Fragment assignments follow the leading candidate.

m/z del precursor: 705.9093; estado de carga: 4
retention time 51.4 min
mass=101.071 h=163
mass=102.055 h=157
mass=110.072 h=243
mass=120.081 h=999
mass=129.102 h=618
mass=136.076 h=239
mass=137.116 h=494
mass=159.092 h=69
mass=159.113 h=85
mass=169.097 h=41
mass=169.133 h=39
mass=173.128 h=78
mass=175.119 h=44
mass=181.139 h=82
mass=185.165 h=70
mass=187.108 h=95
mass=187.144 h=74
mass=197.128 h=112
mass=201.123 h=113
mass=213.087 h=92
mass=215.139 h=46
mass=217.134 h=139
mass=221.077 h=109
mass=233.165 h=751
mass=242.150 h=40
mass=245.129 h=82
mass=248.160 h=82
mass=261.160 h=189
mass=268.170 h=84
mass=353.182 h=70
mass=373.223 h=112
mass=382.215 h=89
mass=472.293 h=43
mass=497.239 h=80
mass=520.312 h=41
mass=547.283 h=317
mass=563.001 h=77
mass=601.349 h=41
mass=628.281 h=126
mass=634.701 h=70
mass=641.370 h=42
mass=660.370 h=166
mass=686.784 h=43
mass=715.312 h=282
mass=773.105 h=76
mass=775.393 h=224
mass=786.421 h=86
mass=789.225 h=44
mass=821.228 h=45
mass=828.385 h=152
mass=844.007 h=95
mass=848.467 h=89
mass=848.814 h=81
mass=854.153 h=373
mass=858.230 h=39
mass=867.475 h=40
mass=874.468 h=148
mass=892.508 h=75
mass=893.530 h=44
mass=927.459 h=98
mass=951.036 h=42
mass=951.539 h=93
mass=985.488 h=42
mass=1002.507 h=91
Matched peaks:
101.07 → Q immonium
102.06 → E immonium
120.08 → F immonium
129.10 → y1-H2O
136.08 → Y immonium
217.13 → int(PF-CO)
233.17 → a2
242.15 → int(IQ)
245.13 → int(PF)
248.16 → y2
261.16 → b2
373.22 → int(PFK)
472.29 → int(PFKV)
547.28 → y6
660.37 → y7
775.39 → y8
854.15 → y23^3
874.47 → y9
985.49 → y10-NH3
Candidates, best first:
1. FLPFKVVEKKTKPYIQVDIGGGQTK (90%)
Modifications: none
Theoretical neutral mass: 2819.5949 Da
Share of listed intensity explained: 54%
Precursor neutral mass: 2819.608 Da
Stretches of unproven order: F1-L2, P3-Q16, G20-Q23, T24-K25

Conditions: The sample originates from Homo sapiens. The sample: strain: MCF-7; material: cell lysate; method: SILAC, Q Exactive; silac pair: MCF-7 vs MCF-7 control. Proteolytic enzyme: trypsin. Method used for fragmentation: HCD.